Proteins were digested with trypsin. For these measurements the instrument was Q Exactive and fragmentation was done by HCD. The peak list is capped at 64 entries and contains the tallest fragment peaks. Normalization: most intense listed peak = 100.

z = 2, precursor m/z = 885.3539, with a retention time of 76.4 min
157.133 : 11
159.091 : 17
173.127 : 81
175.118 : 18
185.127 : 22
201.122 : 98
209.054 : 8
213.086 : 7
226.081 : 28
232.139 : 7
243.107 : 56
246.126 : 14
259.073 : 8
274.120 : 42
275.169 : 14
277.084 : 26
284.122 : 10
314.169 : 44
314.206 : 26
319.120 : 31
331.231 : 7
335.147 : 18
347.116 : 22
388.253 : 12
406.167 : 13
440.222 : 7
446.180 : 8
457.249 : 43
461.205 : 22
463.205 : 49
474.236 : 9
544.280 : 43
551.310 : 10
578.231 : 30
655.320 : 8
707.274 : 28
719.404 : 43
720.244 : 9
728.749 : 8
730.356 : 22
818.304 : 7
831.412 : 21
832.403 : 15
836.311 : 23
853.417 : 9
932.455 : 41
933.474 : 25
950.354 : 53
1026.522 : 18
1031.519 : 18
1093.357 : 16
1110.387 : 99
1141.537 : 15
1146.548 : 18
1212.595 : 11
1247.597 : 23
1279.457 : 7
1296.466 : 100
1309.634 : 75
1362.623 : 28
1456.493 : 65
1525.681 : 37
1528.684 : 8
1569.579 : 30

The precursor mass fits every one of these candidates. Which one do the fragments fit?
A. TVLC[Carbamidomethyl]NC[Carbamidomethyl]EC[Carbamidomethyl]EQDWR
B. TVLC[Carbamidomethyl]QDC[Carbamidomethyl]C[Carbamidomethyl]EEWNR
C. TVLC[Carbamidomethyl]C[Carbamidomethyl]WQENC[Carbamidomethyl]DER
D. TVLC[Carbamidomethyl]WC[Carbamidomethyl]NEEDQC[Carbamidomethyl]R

D
The b and y ion matches total 8 for A, 8 for B, 9 for C and 15 for D.

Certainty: 0.99
Matched peaks:
y(1) 175.118
y(2) 335.147
y(3) 463.205
y(4) 578.231
y(5) 707.274
y(6) 836.311
y(7) 950.354
y(8) 1110.387
y(9) 1296.466
y(10) 1456.493
y(10)(2+) 728.749
y(11) 1569.579
b(2) 201.122
b(3) 314.206
b(4) 474.236
y(3)-NH3 446.180
y(6)-H2O 818.304
y(8)-NH3 1093.357
y(10)-NH3(2+) 720.244
a(2) 173.127
LC[Carbamidomethyl]-CO internal 246.126
LC[Carbamidomethyl] internal 274.120
C[Carbamidomethyl]W-CO internal 319.120
C[Carbamidomethyl]W internal 347.116
imm W 159.091
Probable co-eluting peptide: NQYDTDVTTWSPQGR, 2+, precursor 884.40. Ions: y(2) 232.139, b(2) 243.107, b(3) 406.167, y(4) 457.249, y(5) 544.280, y(6) 730.356, y(8) 932.455, y(9) 1031.519, y(10) 1146.548, y(11) 1247.597, y(12) 1362.623, y(13) 1525.681